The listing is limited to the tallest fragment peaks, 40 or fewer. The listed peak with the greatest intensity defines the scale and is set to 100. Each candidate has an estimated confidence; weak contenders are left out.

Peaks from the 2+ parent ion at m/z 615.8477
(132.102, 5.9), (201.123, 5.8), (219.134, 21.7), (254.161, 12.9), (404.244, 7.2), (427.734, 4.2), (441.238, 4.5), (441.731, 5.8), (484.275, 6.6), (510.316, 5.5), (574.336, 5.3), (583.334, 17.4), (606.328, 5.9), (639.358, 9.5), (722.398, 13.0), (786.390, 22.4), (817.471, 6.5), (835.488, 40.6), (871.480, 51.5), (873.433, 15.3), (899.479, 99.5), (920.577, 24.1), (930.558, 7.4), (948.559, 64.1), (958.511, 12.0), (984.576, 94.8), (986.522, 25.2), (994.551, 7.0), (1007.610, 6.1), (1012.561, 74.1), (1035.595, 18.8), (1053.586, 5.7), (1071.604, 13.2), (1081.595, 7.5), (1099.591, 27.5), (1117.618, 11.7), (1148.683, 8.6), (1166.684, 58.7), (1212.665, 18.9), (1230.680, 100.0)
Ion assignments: y1 +L = 132.102, y2 +S = 219.134, b2 +RP = 254.161, b4 +KQ = 510.316, b5 +E = 639.358, b6 +M[Oxidation] = 786.390, b7 +L = 899.479, b8 +L = 1012.561, b9 +S = 1099.591, y2-H2O = 201.123, b6-CH4SO = 722.398, b7-H2O++ = 441.238, b7-NH3++ = 441.731, b8-CH4SO = 948.559, b8-H2O = 994.551, b9-CH4SO = 1035.595, a7 = 871.480, a9 = 1071.604
Candidate peptides:
1) RPKQEM[Oxidation]LLSL, 99%
PTMs: oxidation on M6; Elemental formula: C53H95N15O16S; Calculated mass: 1229.6802 Da; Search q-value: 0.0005; Source protein: Lymphocyte-specific protein 1 (LSP1, P33241); Organism: Homo sapiens; Measured neutral mass: 1229.681 Da

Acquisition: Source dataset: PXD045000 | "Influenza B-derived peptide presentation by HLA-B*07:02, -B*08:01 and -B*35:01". Sampled organism(s): Homo sapiens. Sample details: strain: C1R.B*07:02; material: B-lymphoblastoid cells; genotype: transfected with HLA-B*07:02; treatment: uninfected; extract: HLA class I peptides immunopurified with W6/32 antibody; fraction: pool 5. Was there a digestion step? No, the peptides were measured without protease treatment. The peptides were measured on Q Exactive.